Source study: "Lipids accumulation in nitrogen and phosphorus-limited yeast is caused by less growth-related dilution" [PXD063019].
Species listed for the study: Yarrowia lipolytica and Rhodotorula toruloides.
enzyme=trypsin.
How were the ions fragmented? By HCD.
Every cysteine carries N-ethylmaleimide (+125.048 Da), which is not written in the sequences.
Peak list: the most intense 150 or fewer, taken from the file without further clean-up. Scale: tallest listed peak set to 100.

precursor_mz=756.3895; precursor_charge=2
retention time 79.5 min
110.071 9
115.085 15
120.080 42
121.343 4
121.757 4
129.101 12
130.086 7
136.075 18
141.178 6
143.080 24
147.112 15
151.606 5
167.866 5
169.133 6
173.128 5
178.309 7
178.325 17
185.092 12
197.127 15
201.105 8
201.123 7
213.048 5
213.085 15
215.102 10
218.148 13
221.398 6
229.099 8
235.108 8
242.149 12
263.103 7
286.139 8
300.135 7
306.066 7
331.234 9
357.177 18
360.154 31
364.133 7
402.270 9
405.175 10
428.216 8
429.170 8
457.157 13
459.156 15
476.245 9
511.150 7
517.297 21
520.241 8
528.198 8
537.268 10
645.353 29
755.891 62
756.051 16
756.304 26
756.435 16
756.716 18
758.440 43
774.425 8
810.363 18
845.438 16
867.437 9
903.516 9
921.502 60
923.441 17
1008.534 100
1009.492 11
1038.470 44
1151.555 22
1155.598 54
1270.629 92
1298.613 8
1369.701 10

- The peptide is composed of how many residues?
  14 residues in total.

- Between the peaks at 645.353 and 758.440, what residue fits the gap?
  Observed 113.087, residue mass 113.084, matched to leucine or isoleucine (L/I).

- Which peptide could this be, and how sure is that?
  1. AAVDFSYLQDALAK [99%]

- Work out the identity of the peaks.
  115.085 a2+
120.080 immonium F
129.101 y1-H2O+
130.086 y1-NH3+
136.075 immonium Y
143.080 b2+
147.112 y1+
201.123 y2-NH3+
215.102 internal-VD
218.148 y2+
235.108 internal-FS
242.149 b3+
263.103 internal-DF
286.139 internal-AVD
331.234 y3+
357.177 b4+
402.270 y4+
428.216 internal-LQDA
517.297 y5+
520.241 internal-YLQD
645.353 y6+
758.440 y7+
921.502 y8+
1008.534 y9+
1155.598 y10+
1270.629 y11+
1369.701 y12+